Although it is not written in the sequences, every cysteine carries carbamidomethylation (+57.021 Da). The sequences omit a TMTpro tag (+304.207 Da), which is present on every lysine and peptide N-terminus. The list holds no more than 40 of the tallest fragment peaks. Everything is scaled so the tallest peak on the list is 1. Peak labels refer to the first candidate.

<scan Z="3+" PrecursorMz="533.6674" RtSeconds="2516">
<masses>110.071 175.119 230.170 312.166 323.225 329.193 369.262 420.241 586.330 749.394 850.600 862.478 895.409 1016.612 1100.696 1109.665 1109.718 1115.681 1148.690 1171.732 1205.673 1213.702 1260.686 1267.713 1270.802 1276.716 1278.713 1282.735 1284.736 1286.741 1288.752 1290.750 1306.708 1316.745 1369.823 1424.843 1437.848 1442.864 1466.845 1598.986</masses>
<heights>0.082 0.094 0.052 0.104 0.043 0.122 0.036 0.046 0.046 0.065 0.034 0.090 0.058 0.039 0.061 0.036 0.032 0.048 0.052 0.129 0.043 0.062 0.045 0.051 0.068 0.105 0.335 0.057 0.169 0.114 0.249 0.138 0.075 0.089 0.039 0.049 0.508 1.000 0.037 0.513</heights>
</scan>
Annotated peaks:
ion	m/z
y(1)	175.119
y(3)-NH3	312.166
y(3)	329.193
b(1)++	369.262
y(6)	586.330
y(7)	749.394
b(2)	850.600
y(8)	862.478
b(4)	1100.696
b(5)	1171.732
b(6)	1270.802
p	1598.986
Possible sequences:
1. KLYSAVPGR (0.99)
Modifications: only the fixed ones | Formula: C61[13C]14H125N15[15N]4O18 | Error: +0.2 ppm | Explained intensity: 27% | Bonds covered: 7 of 8 | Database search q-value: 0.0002 | Neutral mass: 1597.980 Da | Order not fixed by the main ion series: P7-G8

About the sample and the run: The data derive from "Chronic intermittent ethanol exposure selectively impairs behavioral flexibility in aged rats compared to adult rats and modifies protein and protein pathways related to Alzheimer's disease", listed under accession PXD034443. Sample organism: Rattus norvegicus. Conditions of this sample: material: hippocampus; time: young adult (8 weeks old at start); tmt mix: ethanol gavage and water gavage rats; fraction: 21. Proteolysis was carried out with trypsin. The spectra were recorded on Q Exactive HF.